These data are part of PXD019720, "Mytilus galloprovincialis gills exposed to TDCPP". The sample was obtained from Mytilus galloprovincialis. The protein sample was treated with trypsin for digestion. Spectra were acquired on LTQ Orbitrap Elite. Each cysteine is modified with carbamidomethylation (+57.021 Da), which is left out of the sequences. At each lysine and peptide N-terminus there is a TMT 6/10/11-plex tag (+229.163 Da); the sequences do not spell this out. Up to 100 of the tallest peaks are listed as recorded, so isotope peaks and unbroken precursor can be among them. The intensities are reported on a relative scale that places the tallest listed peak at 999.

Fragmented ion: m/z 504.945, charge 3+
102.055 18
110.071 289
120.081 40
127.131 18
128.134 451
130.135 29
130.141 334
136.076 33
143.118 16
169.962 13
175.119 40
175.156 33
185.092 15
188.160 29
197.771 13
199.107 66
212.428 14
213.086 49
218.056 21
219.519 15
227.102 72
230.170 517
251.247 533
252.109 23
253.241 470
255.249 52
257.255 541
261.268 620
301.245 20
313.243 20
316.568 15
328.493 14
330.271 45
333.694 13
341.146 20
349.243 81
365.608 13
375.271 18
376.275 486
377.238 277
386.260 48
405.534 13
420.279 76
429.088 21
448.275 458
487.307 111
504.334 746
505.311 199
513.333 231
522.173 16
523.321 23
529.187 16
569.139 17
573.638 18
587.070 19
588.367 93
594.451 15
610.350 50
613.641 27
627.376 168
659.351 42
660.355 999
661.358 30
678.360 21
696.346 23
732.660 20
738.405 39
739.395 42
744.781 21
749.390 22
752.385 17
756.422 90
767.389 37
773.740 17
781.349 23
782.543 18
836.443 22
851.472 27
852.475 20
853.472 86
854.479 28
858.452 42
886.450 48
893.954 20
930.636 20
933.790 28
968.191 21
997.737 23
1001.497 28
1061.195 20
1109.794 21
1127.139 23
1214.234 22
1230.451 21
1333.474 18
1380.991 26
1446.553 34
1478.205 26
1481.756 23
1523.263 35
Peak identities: immonium E 102.055, immonium H 110.071, immonium F 120.081, reporter ion 127.131, reporter ion 128.134, reporter ion 130.135, reporter ion 130.141, int PD-CO 185.092, int PE-CO 199.107, int PD 213.086, int PE 227.102, tag ion 230.170, int NH 252.109, int PEN 341.146, a1 349.243, y1 376.275, b1 377.238, a2 420.279, b2 448.275, y2 513.333, y3-NH3 610.350, y3 627.376, b4 660.355, b4 M+1 661.358, y4-H2O 738.405, b5-H2O 739.395, y4 756.422, y5-NH3 836.443, y5 853.472, y5 M+1 854.479, a6 858.452, b6 886.450
Match: FAPDPENHK
Probability correct: 99%
Monoisotopic mass: 1511.8138 Da
Bond coverage: 7 of 8